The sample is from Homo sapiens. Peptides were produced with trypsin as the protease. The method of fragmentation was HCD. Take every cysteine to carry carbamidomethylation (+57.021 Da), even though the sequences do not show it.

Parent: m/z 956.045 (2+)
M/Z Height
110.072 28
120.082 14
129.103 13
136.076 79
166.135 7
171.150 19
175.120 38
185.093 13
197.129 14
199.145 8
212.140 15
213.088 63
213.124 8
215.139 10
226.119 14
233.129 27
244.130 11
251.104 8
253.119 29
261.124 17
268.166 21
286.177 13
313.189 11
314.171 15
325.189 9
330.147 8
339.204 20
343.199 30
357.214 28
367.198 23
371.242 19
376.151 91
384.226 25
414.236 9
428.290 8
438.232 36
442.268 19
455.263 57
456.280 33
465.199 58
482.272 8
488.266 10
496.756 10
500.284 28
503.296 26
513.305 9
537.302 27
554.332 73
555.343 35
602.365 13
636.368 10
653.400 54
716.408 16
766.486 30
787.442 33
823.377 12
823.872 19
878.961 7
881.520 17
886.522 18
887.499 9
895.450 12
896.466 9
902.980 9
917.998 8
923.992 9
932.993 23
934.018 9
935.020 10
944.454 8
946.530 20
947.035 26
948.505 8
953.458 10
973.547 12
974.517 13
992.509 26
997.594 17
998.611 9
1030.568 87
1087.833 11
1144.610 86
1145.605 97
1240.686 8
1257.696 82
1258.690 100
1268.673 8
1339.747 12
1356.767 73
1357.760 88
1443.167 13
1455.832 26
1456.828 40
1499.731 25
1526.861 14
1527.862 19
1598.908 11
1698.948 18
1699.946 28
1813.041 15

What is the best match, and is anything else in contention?
[+42.0106]-GITAAVVINGSVANVGGTLR
Conf.: 99%

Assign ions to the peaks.
y1: 175.120
y5: 503.296
y6: 602.365
y7: 716.408
y8: 787.442
y9: 886.522
y10: 973.547
y11: 1030.568
y12: 1144.610
y13: 1257.696
y14: 1356.767
y15: 1455.832
y16: 1526.861
y18: 1698.948
b2: 213.124
b3: 314.171
b9: 881.520
y3-H2O: 371.242
y14-NH3: 1339.747
b4-H2O: 367.198
b5-H2O: 438.232
b6-H2O: 537.302
b7-H2O: 636.368
a3: 286.177
precursor-H2O 2+: 947.035
internal-TAA-H2O: 226.119
internal-TAA: 244.130
internal-TAAV: 343.199
internal-ITAA: 357.214
internal-VING: 384.226
y12 M+1: 1145.605
y13 M+1: 1258.690
y14 M+1: 1357.760
y15 M+1: 1456.828
y16 M+1: 1527.862
y18 M+1: 1699.946

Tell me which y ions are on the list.
y1, y5, y6, y7, y8, y9, y10, y11, y12, y13, y14, y15, y16 and y18.

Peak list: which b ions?
b2, b3 and b9.